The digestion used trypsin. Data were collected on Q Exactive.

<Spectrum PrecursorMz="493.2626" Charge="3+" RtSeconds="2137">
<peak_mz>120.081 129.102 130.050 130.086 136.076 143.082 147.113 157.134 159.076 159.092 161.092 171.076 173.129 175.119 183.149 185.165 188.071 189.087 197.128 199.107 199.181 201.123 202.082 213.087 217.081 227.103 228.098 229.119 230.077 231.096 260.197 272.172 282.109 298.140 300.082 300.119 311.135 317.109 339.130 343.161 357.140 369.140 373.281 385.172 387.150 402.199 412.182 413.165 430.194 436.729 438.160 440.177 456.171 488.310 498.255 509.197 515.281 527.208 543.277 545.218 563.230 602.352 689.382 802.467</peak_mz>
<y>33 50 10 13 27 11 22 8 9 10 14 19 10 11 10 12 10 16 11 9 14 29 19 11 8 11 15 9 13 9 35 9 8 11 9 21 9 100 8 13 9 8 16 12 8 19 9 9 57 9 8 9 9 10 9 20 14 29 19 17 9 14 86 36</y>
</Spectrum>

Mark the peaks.
147.113: y1 +K
260.197: y2 +L
373.281: y3 +I
488.310: y4 +D
602.352: y5 +N
689.382: y6 +S
802.467: y7 +I
189.087: b2 +ST
563.230: b6
129.102: y1-H2O
130.086: y1-NH3
171.076: b2-H2O
300.119: b3-H2O
387.150: b4-H2O
545.218: b6-H2O
161.092: a2
317.109: int. SND
343.161: int. NDI
430.194: int. ISND

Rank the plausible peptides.
STESSAIISNDILK 99%